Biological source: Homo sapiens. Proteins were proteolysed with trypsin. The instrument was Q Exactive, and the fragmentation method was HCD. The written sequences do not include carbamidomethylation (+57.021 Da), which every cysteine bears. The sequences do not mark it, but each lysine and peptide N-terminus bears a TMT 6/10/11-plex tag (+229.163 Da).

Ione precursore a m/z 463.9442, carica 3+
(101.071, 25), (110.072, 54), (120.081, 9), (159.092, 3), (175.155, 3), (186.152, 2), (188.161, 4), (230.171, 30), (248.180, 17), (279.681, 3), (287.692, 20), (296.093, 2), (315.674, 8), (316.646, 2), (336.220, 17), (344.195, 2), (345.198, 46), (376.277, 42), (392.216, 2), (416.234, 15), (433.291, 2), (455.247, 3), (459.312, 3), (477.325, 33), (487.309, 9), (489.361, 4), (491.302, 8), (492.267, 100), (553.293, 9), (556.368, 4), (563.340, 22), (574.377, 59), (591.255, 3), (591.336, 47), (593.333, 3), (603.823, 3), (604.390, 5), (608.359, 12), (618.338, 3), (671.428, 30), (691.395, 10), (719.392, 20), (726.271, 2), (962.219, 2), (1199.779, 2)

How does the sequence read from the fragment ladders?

In neutral form, the 3+ precursor at m/z 463.9442 has a mass of 1388.811 Da.

y ions: C-terminus first, starting mass water plus a proton (19.018):
y1 376.277: +357.259 = K(+229.16)
y2 477.325: +101.048 = T
y3 574.377: +97.052 = P
y4 671.428: +97.051 = P
The last y ion falls 718.39 short of MH+, which corresponds to a gap of unknown composition

b ladder as read from the N-terminus, with a proton (1.007) as the base:
b1 345.198: +344.191 = D with the terminal +229.16
b2 492.267: +147.069 = F
b3 591.336: +99.069 = V
b4 719.392: +128.056 = Q

It matches DFVQPPTK, which is 1388.807 Da by calculation.

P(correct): 99%
Interpreted peaks:
- 101.071: imm(Q)
- 120.081: imm(F)
- 230.171: intact tag
- 287.692: y3 2+
- 336.220: y4 2+
- 345.198: b1
- 376.277: y1
- 459.312: y2-H2O
- 477.325: y2
- 492.267: b2
- 556.368: y3-H2O
- 563.340: a3
- 574.377: y3
- 591.336: b3
- 671.428: y4
- 691.395: a4
- 719.392: b4